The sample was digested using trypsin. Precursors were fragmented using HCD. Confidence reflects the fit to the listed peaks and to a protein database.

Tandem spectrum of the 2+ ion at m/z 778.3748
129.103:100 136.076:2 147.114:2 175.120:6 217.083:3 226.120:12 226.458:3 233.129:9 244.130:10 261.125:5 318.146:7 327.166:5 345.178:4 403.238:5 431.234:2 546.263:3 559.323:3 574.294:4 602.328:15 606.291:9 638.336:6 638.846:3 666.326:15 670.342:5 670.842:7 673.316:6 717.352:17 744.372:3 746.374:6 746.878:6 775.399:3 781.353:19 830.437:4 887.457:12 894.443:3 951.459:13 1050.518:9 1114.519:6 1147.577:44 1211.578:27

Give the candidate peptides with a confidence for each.
TDKPYGIN[Deamidated]GSM[Oxidation]SLR
Reliability: confident

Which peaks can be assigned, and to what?
136.08 imm Y; 175.12 y1; 217.08 b2; 318.15 PYG internal; 327.17 b3-H2O; 345.18 b3; 431.23 PYGI internal; 574.29 y11-CH4SO++; 602.33 y6-CH4SO; 606.29 y11++; 638.34 y12-CH4SO++; 666.33 y6; 670.34 y12++; 670.84 y12++ M+1; 717.35 y7-CH4SO; 746.37 precursor-CH4SO++; 746.88 precursor-CH4SO++ M+1; 775.40 b7; 781.35 y7; 830.44 y8-CH4SO; 887.46 y9-CH4SO; 894.44 y8; 951.46 y9; 1050.52 y10-CH4SO; 1114.52 y10; 1147.58 y11-CH4SO; 1211.58 y11

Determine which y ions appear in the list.
y1, y6, y7, y8, y9, y10, y11 and y12.

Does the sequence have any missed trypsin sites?
No missed cleavages.